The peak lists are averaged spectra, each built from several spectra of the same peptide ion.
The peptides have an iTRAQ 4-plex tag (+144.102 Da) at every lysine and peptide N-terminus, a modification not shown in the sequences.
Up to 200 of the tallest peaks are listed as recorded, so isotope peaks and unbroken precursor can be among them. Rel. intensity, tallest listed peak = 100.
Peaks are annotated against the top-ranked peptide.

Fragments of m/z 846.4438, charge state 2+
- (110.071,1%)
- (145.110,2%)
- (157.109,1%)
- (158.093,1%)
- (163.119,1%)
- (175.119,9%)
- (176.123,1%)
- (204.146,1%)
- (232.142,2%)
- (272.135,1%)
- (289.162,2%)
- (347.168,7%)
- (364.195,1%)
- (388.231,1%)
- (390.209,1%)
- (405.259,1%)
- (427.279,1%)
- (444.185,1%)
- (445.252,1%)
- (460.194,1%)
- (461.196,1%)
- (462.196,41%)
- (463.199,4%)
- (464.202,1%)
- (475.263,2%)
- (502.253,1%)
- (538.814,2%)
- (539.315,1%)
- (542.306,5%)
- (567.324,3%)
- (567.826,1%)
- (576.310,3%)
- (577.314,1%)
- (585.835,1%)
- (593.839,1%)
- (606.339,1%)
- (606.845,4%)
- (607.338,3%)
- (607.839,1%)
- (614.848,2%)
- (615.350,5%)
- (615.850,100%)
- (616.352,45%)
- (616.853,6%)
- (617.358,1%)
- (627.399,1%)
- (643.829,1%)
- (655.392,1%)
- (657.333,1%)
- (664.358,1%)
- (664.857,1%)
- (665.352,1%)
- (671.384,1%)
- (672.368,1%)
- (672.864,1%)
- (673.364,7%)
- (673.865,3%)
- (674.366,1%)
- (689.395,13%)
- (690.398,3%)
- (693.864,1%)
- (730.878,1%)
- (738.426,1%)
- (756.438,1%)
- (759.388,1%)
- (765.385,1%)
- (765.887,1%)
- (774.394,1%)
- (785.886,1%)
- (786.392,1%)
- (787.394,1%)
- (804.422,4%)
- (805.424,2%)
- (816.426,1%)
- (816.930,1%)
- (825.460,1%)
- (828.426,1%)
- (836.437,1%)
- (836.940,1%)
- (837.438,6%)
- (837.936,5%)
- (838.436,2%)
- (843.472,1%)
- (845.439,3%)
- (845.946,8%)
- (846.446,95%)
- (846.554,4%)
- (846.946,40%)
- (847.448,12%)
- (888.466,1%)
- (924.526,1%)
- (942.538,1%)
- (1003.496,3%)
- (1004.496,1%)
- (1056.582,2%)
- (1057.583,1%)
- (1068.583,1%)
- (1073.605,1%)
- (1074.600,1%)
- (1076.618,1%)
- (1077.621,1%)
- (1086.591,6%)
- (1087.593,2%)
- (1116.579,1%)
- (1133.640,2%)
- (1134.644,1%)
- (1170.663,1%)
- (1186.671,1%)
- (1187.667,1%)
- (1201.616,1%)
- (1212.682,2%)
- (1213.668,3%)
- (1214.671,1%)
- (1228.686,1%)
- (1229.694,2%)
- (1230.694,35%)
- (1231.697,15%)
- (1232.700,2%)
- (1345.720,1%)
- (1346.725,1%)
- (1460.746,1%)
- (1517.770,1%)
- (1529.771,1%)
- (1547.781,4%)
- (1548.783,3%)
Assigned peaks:
y1 +R	175.12
y2 +N	289.16
y3 +V	388.23
y4 +S	475.26
y5 +T	576.31
y6 +L	689.40
y7 +D	804.42
y8 +K	1076.62
y8++	538.81
y9 +G	1133.64
y9++	567.32
y10 +P	1230.69
y10++	615.85
y11 +D	1345.72
y11++	673.36
y12 +D	1460.75
y12++	730.88
b1 +S	232.14
b2 +D	347.17
b3 +D	462.20
b6 +PGK	888.47
b7 +D	1003.50
b7++	502.25
b8 +L	1116.58
b12	1517.77
b12++	759.39
y1-H2O	157.11
y1-NH3	158.09
y2-NH3	272.14
y6-H2O	671.38
y6-NH3	672.37
y10-H2O	1212.68
y10-NH3	1213.67
y10-H2O++	606.85
y10-NH3++	607.34
y11-H2O++	664.36
b3-H2O	444.19
b10-H2O++	643.83
a1	204.15
p-H2O++	837.44
p++	846.45
internal-PGK	427.28
internal-GKD	445.25
internal-DPGK	542.31
internal-PGKDL	655.39
internal-PGKDLT	756.44
tag ion	145.11
y1 M+1	176.12
b3 M+1	463.20
b3 M+2	464.20
y8++ M+1	539.32
y9++ M+1	567.83
y5 M+1	577.31
y10-NH3++ M+1	607.84
y10++ M+1	616.35
y10++ M+2	616.85
y10++ M+3	617.36
y11-H2O++ M+1	664.86
y11-H2O++ M+2	665.35
y11++ M+1	673.87
y11++ M+2	674.37
y6 M+1	690.40
y7 M+1	805.42
p-H2O++ M+1	837.94
p-H2O++ M+2	838.44
p++ M+1	846.95
p++ M+2	847.45
b7 M+1	1004.50
y8 M+1	1077.62
y9 M+1	1134.64
y10-NH3 M+1	1214.67
y10 M+1	1231.70
y10 M+2	1232.70
y11 M+1	1346.73
Peptide candidates:
1. SDDPGKDLTSVNR (99%)
Mods: only the fixed ones
Matched intensity: 88%
Backbone bonds with an ion: 12 of 12

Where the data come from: Species: Plasmodium falciparum. Fragmentation: HCD.